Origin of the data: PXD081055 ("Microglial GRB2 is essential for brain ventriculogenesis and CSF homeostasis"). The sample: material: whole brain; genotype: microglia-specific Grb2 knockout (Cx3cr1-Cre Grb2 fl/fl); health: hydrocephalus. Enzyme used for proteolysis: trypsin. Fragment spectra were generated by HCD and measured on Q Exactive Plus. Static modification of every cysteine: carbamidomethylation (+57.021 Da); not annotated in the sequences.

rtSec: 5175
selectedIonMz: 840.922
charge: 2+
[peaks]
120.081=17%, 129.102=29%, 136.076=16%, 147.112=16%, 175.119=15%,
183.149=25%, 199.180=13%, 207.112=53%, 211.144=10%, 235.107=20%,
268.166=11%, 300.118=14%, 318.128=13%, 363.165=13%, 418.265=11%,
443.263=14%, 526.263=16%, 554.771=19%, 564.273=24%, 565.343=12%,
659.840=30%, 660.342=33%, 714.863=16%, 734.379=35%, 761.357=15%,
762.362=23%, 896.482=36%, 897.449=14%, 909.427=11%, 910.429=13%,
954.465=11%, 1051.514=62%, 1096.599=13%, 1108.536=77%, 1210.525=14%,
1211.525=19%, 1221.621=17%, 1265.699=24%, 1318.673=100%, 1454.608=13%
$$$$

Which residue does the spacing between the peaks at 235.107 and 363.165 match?
Gap of 128.058 observed, consistent with residue mass 128.059 for glutamine (Q).

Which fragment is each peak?
1318.673 = y13, 1108.536 = y11, 1051.514 = y10, 207.112 = a2, 734.379 = y7, 660.342 = y13²⁺ 13C, 659.840 = y13²⁺, 183.149 = internal-PL-CO, 564.273 = y5, 235.107 = b2, 554.771 = y11²⁺, 1221.621 = y12, 120.081 = Imm-F, 526.263 = y10²⁺, 136.076 = Imm-Y, 714.863 = y14-H2O²⁺, 175.119 = y1, 897.449 = y8, 363.165 = b3, 954.465 = y9, 268.166 = internal-PLG, 211.144 = internal-PL

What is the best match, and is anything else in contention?
SFQPLGPGYGISQSSR (99%)

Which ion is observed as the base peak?
The m/z 1318.673 peak is y13, meaning the last 13 residues (PLGPGYGISQSSR), charge 1+.